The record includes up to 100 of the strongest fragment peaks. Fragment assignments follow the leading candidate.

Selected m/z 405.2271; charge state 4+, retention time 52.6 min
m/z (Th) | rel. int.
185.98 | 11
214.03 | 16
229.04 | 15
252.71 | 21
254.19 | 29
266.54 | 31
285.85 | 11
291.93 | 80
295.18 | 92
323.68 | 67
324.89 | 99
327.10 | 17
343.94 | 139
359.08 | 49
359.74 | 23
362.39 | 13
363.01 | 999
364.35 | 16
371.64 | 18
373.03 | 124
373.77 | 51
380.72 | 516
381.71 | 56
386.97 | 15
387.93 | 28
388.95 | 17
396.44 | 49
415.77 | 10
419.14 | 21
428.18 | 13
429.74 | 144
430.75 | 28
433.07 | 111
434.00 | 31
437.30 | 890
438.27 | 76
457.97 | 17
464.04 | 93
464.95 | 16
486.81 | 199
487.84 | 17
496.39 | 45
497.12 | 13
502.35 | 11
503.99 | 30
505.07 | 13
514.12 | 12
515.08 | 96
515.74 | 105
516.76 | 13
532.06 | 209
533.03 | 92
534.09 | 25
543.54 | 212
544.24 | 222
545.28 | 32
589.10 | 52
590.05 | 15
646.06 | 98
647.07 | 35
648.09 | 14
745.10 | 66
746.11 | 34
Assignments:
380.72: y6^2
437.30: y7^2 +I
486.81: y8^2 +V
324.89: y8^3
515.74: y9^2 +G
343.94: y9^3
544.24: y10^2 +G
363.01: y10^3
464.04: y13^3 +FGV
433.07: b4
532.06: b5 +V
589.10: b6 +G
295.18: b6^2
646.06: b7 +G
323.68: b7^2
745.10: b8 +V
373.03: b8^2
429.74: b9^2 +I
434.00: b4 13C
590.05: b6 13C
647.07: b7 13C
746.11: b8 13C
Match: LDFGVGGVIPIHTHR
P(correct): 99%
Modified residues: none
Elemental formula: C74H116N22O19
Calculated mass: 1616.8787 Da
Precursor mass error: +0.4 ppm
Share of listed intensity explained: 76%
Cleavages seen: 7 of 14
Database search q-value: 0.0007

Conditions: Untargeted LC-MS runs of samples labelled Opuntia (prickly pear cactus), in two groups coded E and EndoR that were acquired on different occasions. Proteins were cut into peptides with trypsin. Peptides were fragmented with CID. Fragments were measured at unit resolution, so match them within 0.5 m/z.